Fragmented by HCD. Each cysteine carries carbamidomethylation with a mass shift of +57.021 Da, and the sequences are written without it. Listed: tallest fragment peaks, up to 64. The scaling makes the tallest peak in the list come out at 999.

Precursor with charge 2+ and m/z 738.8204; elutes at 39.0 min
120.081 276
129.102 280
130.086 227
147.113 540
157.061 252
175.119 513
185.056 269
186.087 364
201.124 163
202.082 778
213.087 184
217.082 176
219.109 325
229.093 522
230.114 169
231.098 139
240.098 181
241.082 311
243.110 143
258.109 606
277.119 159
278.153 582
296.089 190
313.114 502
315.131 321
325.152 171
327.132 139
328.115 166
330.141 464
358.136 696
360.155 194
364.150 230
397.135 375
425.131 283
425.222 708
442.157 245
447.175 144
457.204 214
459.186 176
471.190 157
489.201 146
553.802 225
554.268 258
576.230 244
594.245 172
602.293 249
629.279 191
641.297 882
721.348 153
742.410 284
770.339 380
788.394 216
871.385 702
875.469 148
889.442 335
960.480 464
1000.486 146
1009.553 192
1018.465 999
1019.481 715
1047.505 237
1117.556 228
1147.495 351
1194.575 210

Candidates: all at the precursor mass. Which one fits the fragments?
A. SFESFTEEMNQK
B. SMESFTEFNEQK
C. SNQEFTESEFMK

C, SNQEFTESEFMK. The b and y ions that match come to 2 for A, 1 for B and 12 for C.

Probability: 99%
Identified fragments: 147.113 (y1); 278.153 (y2); 425.222 (y3); 554.268 (y4); 641.297 (y5); 770.339 (y6); 871.385 (y7); 1018.465 (y8); 1147.495 (y9); 202.082 (b2); 330.141 (b3); 459.186 (b4); 129.102 (y1-H2O); 130.086 (y1-NH3); 629.279 (y10-H2O^2); 185.056 (b2-NH3); 313.114 (b3-NH3); 442.157 (b4-NH3); 213.087 (internal TE-H2O); 217.082 (internal ES); 230.114 (internal QE-CO); 231.098 (internal TE); 240.098 (internal QE-H2O); 243.110 (internal NQ); 258.109 (internal QE); 277.119 (internal EF); 364.150 (internal SEF); 447.175 (internal TESE); 120.081 (immonium F)